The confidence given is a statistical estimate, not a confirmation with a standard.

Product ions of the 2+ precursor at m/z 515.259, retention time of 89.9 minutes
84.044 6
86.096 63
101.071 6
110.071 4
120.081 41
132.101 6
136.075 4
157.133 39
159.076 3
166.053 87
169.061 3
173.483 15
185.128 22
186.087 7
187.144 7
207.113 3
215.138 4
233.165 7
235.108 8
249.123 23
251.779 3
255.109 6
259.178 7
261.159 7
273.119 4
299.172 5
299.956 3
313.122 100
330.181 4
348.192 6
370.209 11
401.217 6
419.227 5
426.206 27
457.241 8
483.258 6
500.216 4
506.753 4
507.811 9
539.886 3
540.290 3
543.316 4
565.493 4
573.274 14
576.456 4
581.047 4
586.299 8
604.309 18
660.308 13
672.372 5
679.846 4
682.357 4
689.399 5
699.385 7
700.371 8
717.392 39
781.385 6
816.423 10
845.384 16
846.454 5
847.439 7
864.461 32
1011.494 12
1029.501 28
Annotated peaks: 313.12 y2; 166.05 y1; 86.10 immonium L/I; 120.08 immonium F; 717.39 b7; 157.13 a2; 864.46 b8; 1029.50 parent; 426.21 y3; 249.12 y2-CH4SO; 185.13 b2; 604.31 b6; 845.38 y7; 573.27 y4; 660.31 y5; 370.21 b4; 700.37 b7-NH3; 457.24 b5; 235.11 int SF; 586.30 b6-H2O; 847.44 b8-NH3; 261.16 int FI; 699.39 b7-H2O; 186.09 int GQ; 233.17 int FI-CO; 348.19 int SFI; 255.11 int GQS-H2O; 781.39 y7-CH4SO; 483.26 parent-CH4SO²⁺; 84.04 immonium Q-NH3; 101.07 immonium Q; 846.45 b8-H2O; 689.40 a7; 299.17 int LGQ; 273.12 int GQS; 330.18 int SFI-H2O; 207.11 int SF-CO
Shortlist:
1. ALGQSFIFM(+15.99) - 0.99
Modifications: oxidation on M9 | Calculated monoisotopic mass: 1028.5001 Da | Explained intensity: 83% | Bond coverage: 6 of 8 | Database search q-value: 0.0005 | From protein: Solute carrier family 35 member B1 (SLC35B1, P78383) | Neutral mass: 1028.503 Da | Stretches of unproven order: A1-L2, G3-Q4

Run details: The sample was obtained from Homo sapiens. The sample: run type: fraction series; strain: SK-N-MC expressing HLA-A*02:01; material: cells; health: Ewing sarcoma; treatment: untreated; extract: HLA class I peptides (bb7.2 immunoprecipitation); fraction: 9. No protease digestion was performed before the peptides were measured. Note that the instrument was Orbitrap Fusion.